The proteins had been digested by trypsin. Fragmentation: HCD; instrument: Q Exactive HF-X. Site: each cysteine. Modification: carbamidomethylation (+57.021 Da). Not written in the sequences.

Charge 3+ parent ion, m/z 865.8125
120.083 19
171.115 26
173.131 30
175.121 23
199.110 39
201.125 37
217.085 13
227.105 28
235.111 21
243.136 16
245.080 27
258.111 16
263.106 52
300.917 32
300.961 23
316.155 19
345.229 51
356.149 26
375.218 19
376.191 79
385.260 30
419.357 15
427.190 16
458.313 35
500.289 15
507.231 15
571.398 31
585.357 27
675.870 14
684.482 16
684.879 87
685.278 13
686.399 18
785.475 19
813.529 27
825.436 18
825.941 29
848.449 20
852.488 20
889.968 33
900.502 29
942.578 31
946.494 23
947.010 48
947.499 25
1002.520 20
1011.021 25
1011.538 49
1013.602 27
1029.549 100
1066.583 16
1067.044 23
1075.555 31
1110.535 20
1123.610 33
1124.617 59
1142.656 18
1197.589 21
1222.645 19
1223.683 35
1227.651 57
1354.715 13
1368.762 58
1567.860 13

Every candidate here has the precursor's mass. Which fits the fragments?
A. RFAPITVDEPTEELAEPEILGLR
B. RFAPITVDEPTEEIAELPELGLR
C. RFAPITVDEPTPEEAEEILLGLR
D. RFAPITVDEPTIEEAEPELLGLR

Best fit: C
Matched ions (b and y): 14 for A, 13 for B, 19 for C and 14 for D.

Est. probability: 90%
Identified fragments: 120.083 is F immonium, 171.115 is int. LG, 173.131 is int. TV-CO, 175.121 is y1, 199.110 is int. PT, 201.125 is int. TV, 217.085 is int. DE-CO, 227.105 is int. EP, 243.136 is int. EI, 245.080 is int. DE, 316.155 is int. TVD, 345.229 is y3, 356.149 is int. PEE, 375.218 is b3, 427.190 is int. PEEA, 458.313 is y4, 571.398 is y5, 585.357 is b5, 675.870 is y12-H2O++, 684.482 is y6, 684.879 is y12++, 685.278 is int. PEEAEE, 686.399 is b6, 785.475 is b7, 813.529 is y7, 848.449 is y15++, 900.502 is b8, 942.578 is y8, 946.494 is y17-H2O++, 1011.538 is b9-H2O, 1013.602 is y9, 1029.549 is b9, 1142.656 is y10, 1227.651 is b11, 1368.762 is y12